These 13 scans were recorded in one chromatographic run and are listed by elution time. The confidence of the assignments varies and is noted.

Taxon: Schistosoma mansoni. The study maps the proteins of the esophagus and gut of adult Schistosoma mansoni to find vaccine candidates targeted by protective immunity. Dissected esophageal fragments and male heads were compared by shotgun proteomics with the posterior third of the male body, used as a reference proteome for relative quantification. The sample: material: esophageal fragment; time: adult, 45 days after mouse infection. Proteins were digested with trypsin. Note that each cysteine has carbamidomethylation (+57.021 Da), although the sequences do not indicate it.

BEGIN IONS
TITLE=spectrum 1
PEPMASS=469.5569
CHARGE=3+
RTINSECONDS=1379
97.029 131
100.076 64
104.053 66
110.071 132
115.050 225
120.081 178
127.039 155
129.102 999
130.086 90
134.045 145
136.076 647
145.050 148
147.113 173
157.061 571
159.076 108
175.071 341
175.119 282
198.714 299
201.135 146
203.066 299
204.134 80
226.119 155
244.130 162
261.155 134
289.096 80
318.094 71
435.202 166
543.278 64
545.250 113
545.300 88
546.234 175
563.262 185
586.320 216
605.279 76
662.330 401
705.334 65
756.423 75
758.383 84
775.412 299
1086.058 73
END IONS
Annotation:
147.11: y1 +K
435.20: y3 +CQ
563.26: y4 +Q
662.33: y5 +V
775.41: y6 +I
203.07: b2 +SD
318.09: b3 +D
129.10: y1-H2O
130.09: y1-NH3
545.25: y4-H2O
546.23: y4-NH3
758.38: y6-NH3
175.07: a2
Candidate: SDDADKIVQCQK (0.99)
Bonds covered: 7 of 11

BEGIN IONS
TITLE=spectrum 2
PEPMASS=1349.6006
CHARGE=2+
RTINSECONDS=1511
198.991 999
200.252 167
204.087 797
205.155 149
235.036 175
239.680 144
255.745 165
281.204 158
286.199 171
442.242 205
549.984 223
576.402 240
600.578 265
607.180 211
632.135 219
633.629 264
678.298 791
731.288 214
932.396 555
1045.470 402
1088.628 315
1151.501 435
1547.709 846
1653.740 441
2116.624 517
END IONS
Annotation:
678.30: y6
1151.50: y11
1653.74: y16
1045.47: b9
1547.71: b14
Candidate: VVDTEEKEDSKTADSEASVEEESGK (0.60)

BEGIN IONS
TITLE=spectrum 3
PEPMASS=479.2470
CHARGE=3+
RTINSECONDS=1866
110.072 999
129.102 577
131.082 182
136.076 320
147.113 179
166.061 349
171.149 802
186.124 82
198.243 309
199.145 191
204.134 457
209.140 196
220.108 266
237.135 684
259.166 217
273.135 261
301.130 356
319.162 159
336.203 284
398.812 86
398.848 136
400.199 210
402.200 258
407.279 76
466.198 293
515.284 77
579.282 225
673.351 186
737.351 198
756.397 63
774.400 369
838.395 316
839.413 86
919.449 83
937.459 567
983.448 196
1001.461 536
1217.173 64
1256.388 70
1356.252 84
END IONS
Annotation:
147.11: y1 +K
204.13: y2 +G
319.16: y3 +D
466.20: y4 +M[Oxidation]
579.28: y5 +L
737.35: y7 +GT
838.40: y8 +T
1001.46: y9 +Y
199.15: b2 +VV
129.10: y1-H2O
186.12: y2-H2O
402.20: y4-CH4SO
515.28: y5-CH4SO
673.35: y7-CH4SO
774.40: y8-CH4SO
937.46: y9-CH4SO
983.45: y9-H2O
171.15: a2
209.14: internal-VH-CO
237.14: internal-VH
273.14: internal-HY-CO
301.13: internal-HY
336.20: internal-VVH
400.20: internal-VHY
110.07: H immonium
136.08: Y immonium
Candidate: VVVHYTGTLM[Oxidation]DGK (0.99)
Bonds covered: 9 of 12
From protein: peptidylprolyl isomerase (Q8MTB4)
Organism: Schistosoma mansoni

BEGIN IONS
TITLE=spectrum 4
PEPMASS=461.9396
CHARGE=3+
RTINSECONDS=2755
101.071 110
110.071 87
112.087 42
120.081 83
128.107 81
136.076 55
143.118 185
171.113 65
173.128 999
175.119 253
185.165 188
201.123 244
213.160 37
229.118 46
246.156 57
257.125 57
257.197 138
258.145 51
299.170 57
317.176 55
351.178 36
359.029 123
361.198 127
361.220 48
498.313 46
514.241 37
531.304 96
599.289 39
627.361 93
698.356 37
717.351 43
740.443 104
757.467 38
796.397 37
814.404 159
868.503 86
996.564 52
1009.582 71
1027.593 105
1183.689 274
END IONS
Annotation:
175.12: y1 +R
757.47: y6
1183.69: y10
201.12: b2 +SI
258.15: b3 +G
498.31: y4-NH3
627.36: y5-NH3
868.50: y7-NH3
996.56: y8-NH3
173.13: a2
143.12: internal-IG-CO
171.11: internal-IG
257.13: internal-QQ
299.17: internal-GIQ
101.07: Q immonium
112.09: R-NH3 immonium
Candidate: SIGIQQLEAIRR (0.90)
Bonds covered: 4 of 11

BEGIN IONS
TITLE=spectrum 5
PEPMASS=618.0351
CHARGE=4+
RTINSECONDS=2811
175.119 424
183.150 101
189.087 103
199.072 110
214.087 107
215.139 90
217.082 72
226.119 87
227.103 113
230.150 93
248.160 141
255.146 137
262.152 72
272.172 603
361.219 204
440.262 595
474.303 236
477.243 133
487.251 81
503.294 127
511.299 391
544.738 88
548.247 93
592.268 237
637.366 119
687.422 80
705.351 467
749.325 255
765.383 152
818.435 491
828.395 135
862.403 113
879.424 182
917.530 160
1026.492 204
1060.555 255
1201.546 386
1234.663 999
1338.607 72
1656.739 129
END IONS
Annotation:
175.12: y1 +R
262.15: y2 +S
477.24: y4 +NT
592.27: y5 +D
230.15: b2 +TK
Candidate: TKQYEICCQFKEYVDNTSR (0.90)
Bonds covered: 5 of 18
From protein: Tegument antigen (A12, P14202)
Organism: Schistosoma mansoni

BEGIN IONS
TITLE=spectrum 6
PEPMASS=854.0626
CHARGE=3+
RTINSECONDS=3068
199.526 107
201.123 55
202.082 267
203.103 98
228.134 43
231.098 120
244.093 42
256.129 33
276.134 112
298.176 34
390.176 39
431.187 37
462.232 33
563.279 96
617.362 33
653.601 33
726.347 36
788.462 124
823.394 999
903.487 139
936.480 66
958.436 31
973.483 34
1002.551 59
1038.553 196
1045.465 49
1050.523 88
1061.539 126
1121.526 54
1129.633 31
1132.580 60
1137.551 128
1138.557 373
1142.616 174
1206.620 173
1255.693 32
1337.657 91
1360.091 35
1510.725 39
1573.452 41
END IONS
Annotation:
617.36: y5
1061.54: y9
1132.58: y10 +A
1510.73: y13 +TNY
202.08: b2 +SN
1121.53: y19-H2O^2
Candidate: SNVDDLNEYTNYASEVEVQDKK (0.60)

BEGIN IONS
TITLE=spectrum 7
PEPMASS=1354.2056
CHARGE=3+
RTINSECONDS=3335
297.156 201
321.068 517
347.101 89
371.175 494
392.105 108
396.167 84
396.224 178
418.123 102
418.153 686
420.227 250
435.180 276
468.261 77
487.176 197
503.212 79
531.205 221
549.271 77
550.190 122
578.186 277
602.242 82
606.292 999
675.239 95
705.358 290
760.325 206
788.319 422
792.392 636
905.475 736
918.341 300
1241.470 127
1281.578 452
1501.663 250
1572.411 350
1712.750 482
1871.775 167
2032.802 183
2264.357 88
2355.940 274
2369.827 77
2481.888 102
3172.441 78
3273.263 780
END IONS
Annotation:
420.23: y3 +CIK
549.27: y4 +E
606.29: y5 +G
705.36: y6 +V
792.39: y7 +S
905.48: y8 +L
1281.58: y11 +TCD
1501.66: y13 +GY
1712.75: y15 +PN
2032.80: y17 +CC
2355.94: y20 +GEH
3273.26: y28
418.15: b3 +WAC
578.19: b4 +C
675.24: b5 +P
788.32: b6 +I
550.19: a4
760.33: a6
297.16: internal-PQA
321.07: internal-CC
347.10: internal-GEC
371.18: internal-CPI
392.11: internal-ACC
396.22: internal-PQAV
418.12: internal-CCP
531.21: internal-CCPI
Candidate: WACCPIPQAVCCSDGEHCCPNGYTCDLSVGECIK (0.90)
Bonds covered: 15 of 33
From protein: Putative granulin (A0A3Q0KSR6)
Organism: Schistosoma mansoni

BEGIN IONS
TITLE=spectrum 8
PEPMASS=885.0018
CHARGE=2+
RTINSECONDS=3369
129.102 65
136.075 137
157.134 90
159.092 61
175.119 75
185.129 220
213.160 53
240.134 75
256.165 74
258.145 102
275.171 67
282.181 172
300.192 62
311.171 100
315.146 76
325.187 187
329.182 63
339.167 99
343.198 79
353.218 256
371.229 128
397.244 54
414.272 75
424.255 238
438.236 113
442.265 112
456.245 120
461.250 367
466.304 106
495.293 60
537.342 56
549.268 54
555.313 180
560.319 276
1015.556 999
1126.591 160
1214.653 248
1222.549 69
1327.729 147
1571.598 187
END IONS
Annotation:
275.17: y2 +QK
461.25: y3 +W
560.32: y4 +V
1015.56: y9
1214.65: y11 +AQ
1327.73: y12 +L
185.13: b2 +LA
256.17: b3 +A
343.20: b4 +S
442.27: b5 +V
129.10: y1-H2O
258.15: y2-NH3
1126.59: y10-NH3
325.19: b4-H2O
424.26: b5-H2O
537.34: b6-H2O
157.13: a2
414.27: a5
213.16: internal-VL
282.18: internal-SVL-H2O
300.19: internal-SVL
315.15: internal-WQ
329.18: internal-AASV
371.23: internal-ASVL
456.25: internal-PSATV
555.31: internal-PSATVV
159.09: W immonium
Candidate: LAASVLAQPSATVVWQK (0.99)
Bonds covered: 9 of 16
From protein: Titin (A0A5K4F423)
Organism: Schistosoma mansoni

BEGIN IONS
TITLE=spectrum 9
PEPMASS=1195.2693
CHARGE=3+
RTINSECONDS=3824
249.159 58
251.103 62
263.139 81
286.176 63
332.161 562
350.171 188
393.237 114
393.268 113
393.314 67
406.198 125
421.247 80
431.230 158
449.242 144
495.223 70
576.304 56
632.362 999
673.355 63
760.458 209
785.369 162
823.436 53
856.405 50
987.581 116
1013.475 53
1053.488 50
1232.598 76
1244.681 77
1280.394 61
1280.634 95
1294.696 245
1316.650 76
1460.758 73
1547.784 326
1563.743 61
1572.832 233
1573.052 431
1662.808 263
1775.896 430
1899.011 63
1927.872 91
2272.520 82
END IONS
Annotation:
632.36: y6
760.46: y7 +K
987.58: y9 +NL
1244.68: y11 +QE
1460.76: y13 +TD
1547.78: y14 +S
1662.81: y15 +D
1775.90: y16 +L
1280.63: y23^2
251.10: b2 +YS
350.17: b3 +V
449.24: b4 +V
332.16: b3-H2O
431.23: b4-H2O
1563.74: b14-H2O
421.25: a4
263.14: internal-VY
286.18: internal-SVV
406.20: internal-YIE
Candidate: YSVVYIEVAPTEETNILDSTDQENLKPSTISK (0.90)
Bonds covered: 12 of 31
From protein: Desmoplakin SH3 domain-containing protein (A0A5K4F4W9)
Organism: Schistosoma mansoni

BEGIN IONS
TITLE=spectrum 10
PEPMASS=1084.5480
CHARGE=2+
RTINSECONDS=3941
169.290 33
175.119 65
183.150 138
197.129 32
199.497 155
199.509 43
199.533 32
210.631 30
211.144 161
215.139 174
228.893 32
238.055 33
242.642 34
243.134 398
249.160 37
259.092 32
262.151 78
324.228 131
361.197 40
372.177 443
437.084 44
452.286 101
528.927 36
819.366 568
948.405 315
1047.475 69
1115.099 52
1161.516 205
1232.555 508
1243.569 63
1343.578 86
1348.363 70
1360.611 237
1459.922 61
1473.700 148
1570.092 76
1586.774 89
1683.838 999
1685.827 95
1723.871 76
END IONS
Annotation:
175.12: y1 +R
262.15: y2 +S
819.37: y7
948.41: y8 +E
1047.48: y9 +V
1161.52: y10 +N
1232.56: y11 +A
1360.61: y12 +Q
1473.70: y13 +L
1586.77: y14 +L
1683.84: y15 +P
243.13: b2 +IE
372.18: b3 +E
1343.58: y12-NH3
215.14: a2
183.15: internal-IP-CO
211.14: internal-IP
259.09: internal-EE
324.23: internal-IPL
452.29: internal-PLLQ
Candidate: IEEIPLLQANVEPEAMESR (0.99)
Bonds covered: 13 of 18

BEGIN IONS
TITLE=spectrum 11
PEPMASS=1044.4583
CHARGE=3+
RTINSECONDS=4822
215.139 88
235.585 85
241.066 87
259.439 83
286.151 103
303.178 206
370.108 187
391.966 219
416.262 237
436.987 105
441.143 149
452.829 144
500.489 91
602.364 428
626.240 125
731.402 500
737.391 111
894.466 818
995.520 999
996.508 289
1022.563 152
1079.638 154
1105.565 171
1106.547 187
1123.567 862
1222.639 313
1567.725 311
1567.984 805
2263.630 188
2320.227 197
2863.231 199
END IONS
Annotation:
303.18: y2 +QR
416.26: y3 +L
602.36: y5 +SV
731.40: y6 +E
894.47: y7 +Y
995.52: y8 +T
1123.57: y9 +Q
1222.64: y10 +V
286.15: y2-NH3
1105.57: y9-H2O
1106.55: y9-NH3
Candidate: GFESPEYVEDDEYSDFVQTYESVLQR (0.90)
Bonds covered: 8 of 25

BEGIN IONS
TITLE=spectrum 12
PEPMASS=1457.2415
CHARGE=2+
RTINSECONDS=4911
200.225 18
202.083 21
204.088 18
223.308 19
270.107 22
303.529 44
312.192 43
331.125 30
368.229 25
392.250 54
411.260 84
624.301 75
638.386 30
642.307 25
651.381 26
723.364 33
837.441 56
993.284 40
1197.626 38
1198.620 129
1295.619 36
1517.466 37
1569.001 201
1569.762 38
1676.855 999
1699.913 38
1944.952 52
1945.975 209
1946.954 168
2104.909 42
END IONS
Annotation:
651.38: y5
837.44: y7 +GE
1197.63: y10 +VNF
1676.86: y15
1945.98: y18 +PGD
202.08: b2 +NS
331.13: b3 +E
642.31: b6 +PTI
1295.62: y11-NH3
624.30: b6-H2O
723.36: b7-H2O
270.11: internal-PGD
312.19: internal-PTI
411.26: internal-PTIV
638.39: internal-PTIVLN
Candidate: NSEPTIVLNPGDPGPLDVNFGELLYSR (0.90)
Bonds covered: 8 of 26

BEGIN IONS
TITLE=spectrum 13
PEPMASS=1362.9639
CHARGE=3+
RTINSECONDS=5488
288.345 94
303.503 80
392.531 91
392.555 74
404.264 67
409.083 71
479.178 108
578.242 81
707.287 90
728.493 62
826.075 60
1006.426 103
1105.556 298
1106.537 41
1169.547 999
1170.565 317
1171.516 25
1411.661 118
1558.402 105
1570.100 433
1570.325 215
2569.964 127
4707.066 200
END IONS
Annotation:
1169.55: y11
1411.66: y13 +EI
479.18: b4
578.24: b5 +V
707.29: b6 +E
1105.56: y11-CH4SO
Candidate: ADEYVEPEEAWMQQAIAASLSLDGAEIPVTSADAAYM[Oxidation]K (0.60)